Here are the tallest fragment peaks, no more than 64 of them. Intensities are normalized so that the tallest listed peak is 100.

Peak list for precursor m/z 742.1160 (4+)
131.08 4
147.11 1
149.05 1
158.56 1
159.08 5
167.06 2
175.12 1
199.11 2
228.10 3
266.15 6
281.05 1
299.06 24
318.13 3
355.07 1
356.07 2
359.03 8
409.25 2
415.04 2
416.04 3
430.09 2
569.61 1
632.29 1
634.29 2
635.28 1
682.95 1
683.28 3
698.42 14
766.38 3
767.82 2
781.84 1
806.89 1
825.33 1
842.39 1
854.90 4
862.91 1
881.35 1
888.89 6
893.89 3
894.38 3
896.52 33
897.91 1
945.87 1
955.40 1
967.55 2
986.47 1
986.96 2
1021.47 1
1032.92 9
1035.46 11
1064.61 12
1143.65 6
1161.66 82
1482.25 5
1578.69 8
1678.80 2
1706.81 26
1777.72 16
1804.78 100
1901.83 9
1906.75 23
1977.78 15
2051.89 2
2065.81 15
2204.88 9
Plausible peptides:
1. SATRPS(+79.97)PSPERSSTGPEPPAPTPLLAER (low)
2. SATRPSPS(+79.97)PERSSTGPEPPAPTPLLAER (very low)
3. SATRPSPSPERSS(+79.97)TGPEPPAPTPLLAER (very low)
4. SATRPSPSPERS(+79.97)STGPEPPAPTPLLAER (very low)
Precursor neutral mass: 2964.435 Da
Identified fragments (top candidate): 131.08 a2, 159.08 b2, 175.12 y1, 199.11 int(PT), 266.15 int(PPA), 698.42 y6, 766.38 b8-H3PO4, 893.89 b17-H2O++, 894.38 b17-NH3++, 896.52 y8, 967.55 y9, 986.47 b20-H3PO4++, 986.96 b20-H3PO4++ 13C, 1035.46 b20++, 1064.61 y10, 1143.65 y11-H2O, 1161.66 y11, 1578.69 b15, 1706.81 b17-H3PO4, 1804.78 b17, 1901.83 b18

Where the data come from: The sample comes from Homo sapiens. The digesting enzyme was trypsin. The instrument was Q Exactive Plus. The peak lists were processed by MaxQuant, which moves fragments of known charge to their 1+ m/z.